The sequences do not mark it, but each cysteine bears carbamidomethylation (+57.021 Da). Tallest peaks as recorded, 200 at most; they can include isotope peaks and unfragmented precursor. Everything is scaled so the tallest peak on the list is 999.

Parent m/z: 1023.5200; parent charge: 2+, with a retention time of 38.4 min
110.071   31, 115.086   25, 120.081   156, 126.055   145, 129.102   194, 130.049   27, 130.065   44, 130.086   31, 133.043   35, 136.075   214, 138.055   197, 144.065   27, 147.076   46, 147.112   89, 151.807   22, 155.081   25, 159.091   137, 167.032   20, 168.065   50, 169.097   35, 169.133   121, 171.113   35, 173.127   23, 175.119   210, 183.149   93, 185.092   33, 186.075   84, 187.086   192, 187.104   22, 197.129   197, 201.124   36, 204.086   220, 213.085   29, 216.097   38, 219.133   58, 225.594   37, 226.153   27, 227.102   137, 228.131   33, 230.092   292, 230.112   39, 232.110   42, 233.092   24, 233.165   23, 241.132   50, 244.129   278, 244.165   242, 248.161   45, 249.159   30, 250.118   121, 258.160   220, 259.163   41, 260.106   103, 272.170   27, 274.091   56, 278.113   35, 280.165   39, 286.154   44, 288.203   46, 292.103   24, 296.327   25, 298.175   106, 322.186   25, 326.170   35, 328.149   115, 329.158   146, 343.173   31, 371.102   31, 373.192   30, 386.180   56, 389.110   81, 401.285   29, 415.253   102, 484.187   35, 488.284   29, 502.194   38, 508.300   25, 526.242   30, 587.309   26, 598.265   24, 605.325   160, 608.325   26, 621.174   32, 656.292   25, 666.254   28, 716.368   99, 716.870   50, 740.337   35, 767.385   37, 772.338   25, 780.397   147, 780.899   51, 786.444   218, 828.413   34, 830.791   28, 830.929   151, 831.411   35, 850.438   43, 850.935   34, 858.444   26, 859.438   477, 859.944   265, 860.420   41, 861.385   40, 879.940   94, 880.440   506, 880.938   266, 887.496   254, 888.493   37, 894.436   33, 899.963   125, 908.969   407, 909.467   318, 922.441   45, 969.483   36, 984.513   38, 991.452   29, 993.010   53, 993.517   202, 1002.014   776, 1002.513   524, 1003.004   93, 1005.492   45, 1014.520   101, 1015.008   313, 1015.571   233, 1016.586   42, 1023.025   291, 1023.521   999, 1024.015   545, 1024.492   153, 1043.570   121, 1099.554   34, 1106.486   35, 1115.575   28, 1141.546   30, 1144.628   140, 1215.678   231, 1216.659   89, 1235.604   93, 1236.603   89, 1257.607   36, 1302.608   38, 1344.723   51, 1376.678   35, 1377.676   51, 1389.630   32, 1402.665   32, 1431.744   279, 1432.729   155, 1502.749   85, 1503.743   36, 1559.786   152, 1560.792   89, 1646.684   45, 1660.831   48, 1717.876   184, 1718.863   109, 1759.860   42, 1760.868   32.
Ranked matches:
- [Carbamyl]-WVGTGASEAEKTGAQELLR: 0.99
Molecular formula: C87H140N26O31
Theoretical neutral mass: 2045.0178 Da
Precursor mass error: +3.7 ppm
Matched intensity: 43%
Taxon: Homo sapiens
Fragment ions:
* 175.119 = y1
* 288.203 = y2
* 401.285 = y3
* 786.444 = y7
* 887.496 = y8
* 1015.571 = y9
* 508.300 = y9^2
* 1144.628 = y10
* 1215.678 = y11
* 608.325 = y11^2
* 1344.723 = y12
* 1431.744 = y13
* 716.368 = y13^2
* 1502.749 = y14
* 1559.786 = y15
* 780.397 = y15^2
* 1660.831 = y16
* 830.929 = y16^2
* 1717.876 = y17
* 859.438 = y17^2
* 908.969 = y18^2
* 230.092 = b1
* 329.158 = b2
* 386.180 = b3
* 850.438 = y17-H2O^2
* 899.963 = y18-H2O^2
* 526.242 = b5-H2O
* 1141.546 = b11-H2O
* 1014.520 = p-H2O^2
* 1015.008 = p-NH3^2
* 1023.521 = p^2
* 216.097 = int. GTG
* 230.112 = int. TGA
* 159.091 = imm(W)
* 716.870 = y13^2 13C
* 780.899 = y15^2 13C
* 850.935 = y17-H2O^2 13C
* 859.944 = y17^2 13C
* 888.493 = y8 13C
* 909.467 = y18^2 13C
* 1024.015 = p^2 13C
* 1503.743 = y14 13C
* 1560.792 = y15 13C

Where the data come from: Species: Homo sapiens. Fragmentation technique: HCD.